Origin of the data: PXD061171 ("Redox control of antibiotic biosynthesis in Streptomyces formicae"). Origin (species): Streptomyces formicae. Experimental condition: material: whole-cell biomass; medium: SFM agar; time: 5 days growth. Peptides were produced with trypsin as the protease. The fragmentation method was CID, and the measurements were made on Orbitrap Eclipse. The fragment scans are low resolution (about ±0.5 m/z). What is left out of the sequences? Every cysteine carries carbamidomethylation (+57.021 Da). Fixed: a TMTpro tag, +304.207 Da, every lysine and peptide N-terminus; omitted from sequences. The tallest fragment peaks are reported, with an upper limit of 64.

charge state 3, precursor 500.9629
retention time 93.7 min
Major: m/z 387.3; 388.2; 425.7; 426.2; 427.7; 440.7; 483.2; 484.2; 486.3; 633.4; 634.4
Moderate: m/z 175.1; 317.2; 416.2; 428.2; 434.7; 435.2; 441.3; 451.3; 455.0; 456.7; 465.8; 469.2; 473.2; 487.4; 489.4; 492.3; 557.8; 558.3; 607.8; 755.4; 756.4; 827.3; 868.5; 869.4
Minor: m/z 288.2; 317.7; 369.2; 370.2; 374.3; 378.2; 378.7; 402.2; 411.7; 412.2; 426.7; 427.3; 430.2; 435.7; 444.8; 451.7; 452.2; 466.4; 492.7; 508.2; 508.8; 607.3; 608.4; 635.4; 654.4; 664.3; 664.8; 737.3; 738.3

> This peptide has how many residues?
It contains 10 residues.

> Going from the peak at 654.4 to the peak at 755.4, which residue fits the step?
They sit 101.0 apart, and that matches threonine (T) (residue mass 101.0).

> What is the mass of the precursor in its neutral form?
By the relation M = (m/z − 1.00728) × 3, M is 1499.867 Da.

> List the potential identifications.
YGETLFVVLR (99%)

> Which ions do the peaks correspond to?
{"175.1": "y1", "288.2": "y2", "387.3": "y3", "486.3": "y4", "633.4": "y5", "317.2": "y5++", "654.4": "b3", "755.4": "b4", "868.5": "b5", "434.7": "b5++", "557.8": "b7++", "607.8": "b8++", "369.2": "y3-H2O", "469.2": "y4-NH3", "737.3": "b4-H2O", "425.7": "b5-H2O++", "756.4": "b4 isotope", "869.4": "b5 isotope"}

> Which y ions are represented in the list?
y1, y2, y3, y4 and y5.